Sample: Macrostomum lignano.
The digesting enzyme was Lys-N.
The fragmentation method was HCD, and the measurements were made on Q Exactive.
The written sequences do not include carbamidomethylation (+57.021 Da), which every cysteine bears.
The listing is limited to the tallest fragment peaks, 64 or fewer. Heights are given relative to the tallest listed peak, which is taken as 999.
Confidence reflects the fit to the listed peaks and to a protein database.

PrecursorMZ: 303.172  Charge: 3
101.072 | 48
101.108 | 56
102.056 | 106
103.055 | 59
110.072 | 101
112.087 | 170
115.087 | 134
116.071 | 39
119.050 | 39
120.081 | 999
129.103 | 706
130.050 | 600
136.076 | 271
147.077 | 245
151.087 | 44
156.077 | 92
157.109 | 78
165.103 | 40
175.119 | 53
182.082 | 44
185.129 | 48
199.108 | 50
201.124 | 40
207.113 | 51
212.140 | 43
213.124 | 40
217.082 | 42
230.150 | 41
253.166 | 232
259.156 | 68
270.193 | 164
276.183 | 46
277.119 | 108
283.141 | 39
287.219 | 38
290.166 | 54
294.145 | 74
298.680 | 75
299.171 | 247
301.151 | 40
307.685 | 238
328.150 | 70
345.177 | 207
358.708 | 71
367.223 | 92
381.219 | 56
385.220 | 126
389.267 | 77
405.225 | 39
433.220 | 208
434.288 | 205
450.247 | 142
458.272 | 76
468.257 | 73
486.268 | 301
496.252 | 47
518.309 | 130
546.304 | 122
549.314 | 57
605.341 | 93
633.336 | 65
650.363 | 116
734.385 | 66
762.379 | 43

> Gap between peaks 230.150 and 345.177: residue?
The observed gap, 115.027, agrees with the residue mass of aspartate (D), 115.027.

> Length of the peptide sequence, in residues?
Peptide length = 7 residues.

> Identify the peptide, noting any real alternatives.
KTDLRFQ
Confidence: firm

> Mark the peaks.
imm(Q) 101.072, a1 101.108, imm(R-NH3) 112.087, imm(F) 120.081, y1-NH3 130.050, y1 147.077, b2-H2O 212.140, b2-NH3 213.124, internal TD 217.082, b2 230.150, internal LR 270.193, y2-NH3 277.119, y2 294.145, b5-H2O++ 298.680, b5-NH3++ 299.171, b5++ 307.685, b3-NH3 328.150, b3 345.177, b6++ 381.219, internal DLR 385.220, y3-NH3 433.220, y3 450.247, internal TDLR 486.268, y4-NH3 546.304, y6-NH3 762.379

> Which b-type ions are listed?
b2, b3, b5 and b6.

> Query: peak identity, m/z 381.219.
The peak at m/z 381.219 comes from b6++, that is, the first 6 residues (KTDLRF), charge 2+.

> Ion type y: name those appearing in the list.
y1, y2 and y3.